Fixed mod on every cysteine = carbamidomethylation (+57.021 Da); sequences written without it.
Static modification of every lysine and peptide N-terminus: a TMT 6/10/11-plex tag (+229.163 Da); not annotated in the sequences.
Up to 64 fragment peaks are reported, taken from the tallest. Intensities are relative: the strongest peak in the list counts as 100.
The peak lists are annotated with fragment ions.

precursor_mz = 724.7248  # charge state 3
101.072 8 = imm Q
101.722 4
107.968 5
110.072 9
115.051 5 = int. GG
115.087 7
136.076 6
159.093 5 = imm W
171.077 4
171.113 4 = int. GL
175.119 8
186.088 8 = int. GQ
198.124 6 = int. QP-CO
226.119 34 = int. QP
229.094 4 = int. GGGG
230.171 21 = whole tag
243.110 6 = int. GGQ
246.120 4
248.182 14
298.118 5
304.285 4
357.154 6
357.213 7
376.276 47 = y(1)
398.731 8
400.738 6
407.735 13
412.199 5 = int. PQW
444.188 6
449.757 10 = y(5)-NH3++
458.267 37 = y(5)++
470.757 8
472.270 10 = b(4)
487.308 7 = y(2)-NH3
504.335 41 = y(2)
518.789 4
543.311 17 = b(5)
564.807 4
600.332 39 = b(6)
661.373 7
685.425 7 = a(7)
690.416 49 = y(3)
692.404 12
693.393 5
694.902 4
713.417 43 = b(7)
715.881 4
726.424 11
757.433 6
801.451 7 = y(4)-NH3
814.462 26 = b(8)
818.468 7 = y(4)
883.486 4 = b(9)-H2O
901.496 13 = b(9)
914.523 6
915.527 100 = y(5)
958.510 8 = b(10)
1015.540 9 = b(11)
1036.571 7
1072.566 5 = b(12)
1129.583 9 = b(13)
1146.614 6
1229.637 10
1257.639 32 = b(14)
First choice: GGGAAGLTSGGGGQPQWQK - 99%
Mass error: +1.7 ppm; Share of listed intensity explained: 75%; Cleavages seen: 15 of 18; Order not shown by the fragments: G1-A4

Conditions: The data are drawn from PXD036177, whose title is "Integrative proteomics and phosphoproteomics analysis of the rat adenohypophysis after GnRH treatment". Source species: Rattus norvegicus. Experimental condition: material: adenohypophysis; multiplexed conditions: negative control and GnRH (gonadorelin) treated. Enzyme: trypsin. The mass spectrometer used was Q Exactive HF, with HCD as the fragmentation method.